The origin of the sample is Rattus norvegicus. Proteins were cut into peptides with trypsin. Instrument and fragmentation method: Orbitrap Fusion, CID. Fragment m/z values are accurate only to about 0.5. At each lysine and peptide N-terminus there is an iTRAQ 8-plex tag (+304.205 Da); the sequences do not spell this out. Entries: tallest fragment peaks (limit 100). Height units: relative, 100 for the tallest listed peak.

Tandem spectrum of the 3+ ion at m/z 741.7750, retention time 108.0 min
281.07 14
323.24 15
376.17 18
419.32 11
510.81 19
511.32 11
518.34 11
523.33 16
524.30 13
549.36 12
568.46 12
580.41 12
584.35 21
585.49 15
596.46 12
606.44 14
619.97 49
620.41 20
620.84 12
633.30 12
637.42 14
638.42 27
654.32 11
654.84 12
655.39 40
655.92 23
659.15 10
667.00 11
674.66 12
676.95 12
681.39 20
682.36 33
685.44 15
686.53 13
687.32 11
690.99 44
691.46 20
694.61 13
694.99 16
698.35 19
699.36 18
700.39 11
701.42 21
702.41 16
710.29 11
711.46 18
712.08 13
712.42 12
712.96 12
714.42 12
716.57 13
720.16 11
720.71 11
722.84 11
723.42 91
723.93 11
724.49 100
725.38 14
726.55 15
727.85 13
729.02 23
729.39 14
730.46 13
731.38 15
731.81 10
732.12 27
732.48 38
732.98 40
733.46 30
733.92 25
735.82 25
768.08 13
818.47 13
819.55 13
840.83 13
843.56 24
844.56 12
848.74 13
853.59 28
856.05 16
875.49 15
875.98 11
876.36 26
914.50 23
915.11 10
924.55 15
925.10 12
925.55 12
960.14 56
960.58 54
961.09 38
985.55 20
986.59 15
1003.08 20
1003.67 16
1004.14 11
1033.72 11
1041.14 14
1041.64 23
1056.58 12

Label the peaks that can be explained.
y7: 685.44
y9: 843.56
y10: 914.50
y11: 985.55
y12: 1056.58
y14++: 818.47
y16++: 924.55
b1: 376.17
b6++: 619.97
b7++: 655.39
b8++: 690.99
b12++: 856.05
b9-H2O++: 732.48
y9 isotope: 844.56
y11 isotope: 986.59

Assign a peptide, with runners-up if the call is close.
1. AVLKFAAATGATPIAGR (confidence 0.99)

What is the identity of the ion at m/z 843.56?
That's y9 at m/z 843.56, in other words the last 9 residues (TGATPIAGR), charge 1+.

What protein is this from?
Small ribosomal subunit protein uS2 (Rpsa, P38983), residues 86 to 102; the same sequence is also encoded elsewhere (other genes: 1).

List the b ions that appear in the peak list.
b1, b6, b7, b8 and b12.

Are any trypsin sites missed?
Missed cleavages: 1; C-terminal to K4.